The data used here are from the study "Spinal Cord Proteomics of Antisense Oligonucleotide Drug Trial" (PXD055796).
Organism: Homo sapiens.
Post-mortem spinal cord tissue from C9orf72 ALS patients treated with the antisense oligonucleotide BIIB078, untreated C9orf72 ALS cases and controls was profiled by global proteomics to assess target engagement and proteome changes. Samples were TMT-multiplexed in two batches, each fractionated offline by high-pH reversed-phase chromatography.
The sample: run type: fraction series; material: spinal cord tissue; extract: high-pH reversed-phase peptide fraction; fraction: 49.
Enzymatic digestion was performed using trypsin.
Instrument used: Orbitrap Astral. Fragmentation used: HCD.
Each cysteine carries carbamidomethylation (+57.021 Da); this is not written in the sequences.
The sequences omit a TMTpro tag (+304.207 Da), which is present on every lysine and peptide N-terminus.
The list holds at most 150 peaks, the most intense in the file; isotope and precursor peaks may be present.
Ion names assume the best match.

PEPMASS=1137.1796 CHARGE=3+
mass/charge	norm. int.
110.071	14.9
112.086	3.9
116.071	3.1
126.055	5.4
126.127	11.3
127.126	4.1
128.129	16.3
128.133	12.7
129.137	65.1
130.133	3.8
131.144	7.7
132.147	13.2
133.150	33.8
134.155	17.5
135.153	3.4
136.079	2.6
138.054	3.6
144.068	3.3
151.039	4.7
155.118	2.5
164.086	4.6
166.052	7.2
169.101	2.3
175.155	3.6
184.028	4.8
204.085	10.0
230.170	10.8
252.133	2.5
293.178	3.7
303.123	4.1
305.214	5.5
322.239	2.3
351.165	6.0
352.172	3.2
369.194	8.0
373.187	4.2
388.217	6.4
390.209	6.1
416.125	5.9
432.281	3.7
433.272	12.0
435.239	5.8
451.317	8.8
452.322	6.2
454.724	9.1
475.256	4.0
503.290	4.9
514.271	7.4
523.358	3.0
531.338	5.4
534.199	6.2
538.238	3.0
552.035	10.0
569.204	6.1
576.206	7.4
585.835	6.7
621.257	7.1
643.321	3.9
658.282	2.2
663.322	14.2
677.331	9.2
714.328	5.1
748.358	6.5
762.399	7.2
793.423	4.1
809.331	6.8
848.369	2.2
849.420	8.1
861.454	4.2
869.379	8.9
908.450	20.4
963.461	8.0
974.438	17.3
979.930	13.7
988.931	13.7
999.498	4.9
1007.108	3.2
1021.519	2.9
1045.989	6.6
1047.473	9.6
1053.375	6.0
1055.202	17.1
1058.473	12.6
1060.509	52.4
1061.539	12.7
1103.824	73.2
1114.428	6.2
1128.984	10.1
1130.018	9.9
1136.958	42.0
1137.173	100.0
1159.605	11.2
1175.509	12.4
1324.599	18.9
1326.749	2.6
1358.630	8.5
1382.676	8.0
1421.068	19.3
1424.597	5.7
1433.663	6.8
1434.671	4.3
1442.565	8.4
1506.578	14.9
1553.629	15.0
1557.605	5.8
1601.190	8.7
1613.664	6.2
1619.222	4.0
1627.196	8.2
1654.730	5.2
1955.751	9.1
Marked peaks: y3 +NTR (390.209), y4 +I (503.290), y5 +C (663.322), y6 +V (762.399), y7 +S (849.420), y8 +N (963.461), y9 +P (1060.509), y10 +V (1159.605), y12 +NC (1433.663), b1 +Q (433.272), b4 +VCT (793.423), b5 +D (908.450), b6 +I (1021.519), b11 (1654.730), b14^2 +GQH (988.931), b17^2 +NCV (1175.509), b20^2 +PNS (1324.599), y3-17 (373.187), y15-18^2 (869.379), y19-18^2 (1128.984), b14-18^2 (979.930), p^3 (1137.173), imm H (110.071), imm R-17 (112.086), whole tag (305.214), reporter (126.127), reporter (127.126), reporter (128.129), reporter (128.133), reporter (129.137), reporter (130.133), reporter (131.144), reporter (132.147), reporter (133.150), reporter (134.155), reporter (135.153), y12 13C (1434.671)
Suggested sequence: QVCTDINECETGQHNCVPNSVCINTR [0.99]
Modifications: only the fixed ones
Calculated mass: 3408.5240 Da
Precursor mass error: -2.1 ppm
Bond coverage: 14 of 25
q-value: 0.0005
Protein: Cartilage oligomeric matrix protein (COMP, P49747)
Organism: Homo sapiens
Precursor neutral mass: 3408.517 Da